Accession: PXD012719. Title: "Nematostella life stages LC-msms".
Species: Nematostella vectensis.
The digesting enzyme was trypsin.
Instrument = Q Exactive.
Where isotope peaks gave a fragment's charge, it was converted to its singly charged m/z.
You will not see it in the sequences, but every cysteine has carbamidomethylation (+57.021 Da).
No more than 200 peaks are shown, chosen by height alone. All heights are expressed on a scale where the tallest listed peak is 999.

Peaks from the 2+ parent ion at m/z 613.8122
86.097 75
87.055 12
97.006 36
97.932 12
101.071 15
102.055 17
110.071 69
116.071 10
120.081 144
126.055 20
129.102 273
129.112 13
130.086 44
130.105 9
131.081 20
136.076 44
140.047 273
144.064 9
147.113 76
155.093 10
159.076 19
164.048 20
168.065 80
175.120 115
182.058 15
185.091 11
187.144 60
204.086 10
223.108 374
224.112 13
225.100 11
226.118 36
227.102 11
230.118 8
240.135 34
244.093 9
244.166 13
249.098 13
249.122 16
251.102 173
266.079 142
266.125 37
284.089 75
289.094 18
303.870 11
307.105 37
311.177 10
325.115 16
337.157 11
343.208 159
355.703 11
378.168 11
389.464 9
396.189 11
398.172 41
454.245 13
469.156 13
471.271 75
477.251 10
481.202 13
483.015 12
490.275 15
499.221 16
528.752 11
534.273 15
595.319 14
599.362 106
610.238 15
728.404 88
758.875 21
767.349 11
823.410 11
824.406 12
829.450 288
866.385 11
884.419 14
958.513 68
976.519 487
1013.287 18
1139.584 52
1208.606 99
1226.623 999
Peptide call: SYFTEKQPAR
Conf.: firm, 99%
Molecular formula: C55H83N15O17
Cleavages seen: 8 of 9
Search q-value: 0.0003
Protein match: 2-iminobutanoate/2-iminopropanoate deaminase (NEMVEDRAFT_v1g242360, A7S2C7)
Position in protein: 98-107
Species: Nematostella vectensis
Ions assigned:
| m/z | ion |
|---|---|
| 175.120 | y1 |
| 343.208 | y3 |
| 471.271 | y4 |
| 599.362 | y5 |
| 728.404 | y6 |
| 829.450 | y7 |
| 976.519 | y8 |
| 1139.584 | y9 |
| 251.102 | b2 |
| 398.172 | b3 |
| 499.221 | b4 |
| 884.419 | b7 |
| 454.245 | y4-17 |
| 355.703 | y6-18(2+) |
| 958.513 | y8-18 |
| 481.202 | b4-18 |
| 223.108 | a2 |
| 1226.623 | p |
| 226.118 | int QP |
| 249.122 | int FT |
| 378.168 | int FTE |
| 101.071 | immonium Q |
| 102.055 | immonium E |
| 120.081 | immonium F |
| 129.112 | immonium R |
| 136.076 | immonium Y |
| 224.112 | a2 M+1 |